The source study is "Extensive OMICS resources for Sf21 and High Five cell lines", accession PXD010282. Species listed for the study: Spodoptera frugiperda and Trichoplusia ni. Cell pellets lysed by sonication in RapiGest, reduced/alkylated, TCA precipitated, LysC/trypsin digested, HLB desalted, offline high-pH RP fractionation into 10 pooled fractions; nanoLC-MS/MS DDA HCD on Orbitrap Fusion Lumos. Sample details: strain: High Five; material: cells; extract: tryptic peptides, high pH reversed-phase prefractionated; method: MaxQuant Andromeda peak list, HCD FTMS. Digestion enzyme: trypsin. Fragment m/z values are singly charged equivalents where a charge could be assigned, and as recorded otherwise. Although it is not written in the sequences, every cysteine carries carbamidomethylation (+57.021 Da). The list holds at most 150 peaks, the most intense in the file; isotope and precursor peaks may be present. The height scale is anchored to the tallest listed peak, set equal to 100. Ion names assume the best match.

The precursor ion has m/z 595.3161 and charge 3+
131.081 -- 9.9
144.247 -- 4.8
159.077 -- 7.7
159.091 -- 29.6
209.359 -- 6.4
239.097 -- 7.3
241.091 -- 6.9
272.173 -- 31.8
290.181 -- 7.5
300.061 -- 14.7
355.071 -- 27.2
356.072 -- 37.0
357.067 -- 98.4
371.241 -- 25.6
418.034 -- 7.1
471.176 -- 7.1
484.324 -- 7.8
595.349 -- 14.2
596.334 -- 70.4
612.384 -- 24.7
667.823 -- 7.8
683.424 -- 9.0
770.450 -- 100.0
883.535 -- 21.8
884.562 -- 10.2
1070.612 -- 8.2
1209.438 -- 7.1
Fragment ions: 272.173 y_2 +PR; 371.241 y_3 +V; 484.324 y_4 +L; 612.384 y_5 +Q; 683.424 y_6 +A; 770.450 y_7 +S; 883.535 y_8 +L; 159.077 b_2 +SA; 131.081 a_2; 159.091 imm W
Possible identities:
#1 SAGDAELAWLSAQLVPR [99%]
Mods: none | Elemental formula: C79H126N22O25 | Monoisotopic mass: 1782.9264 Da | Explained intensity: 44% | Bonds covered: 8 of 16 | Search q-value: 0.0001 | Species: Trichoplusia ni | Order not shown by the fragments: S1-A2, G3-W9, P16-R17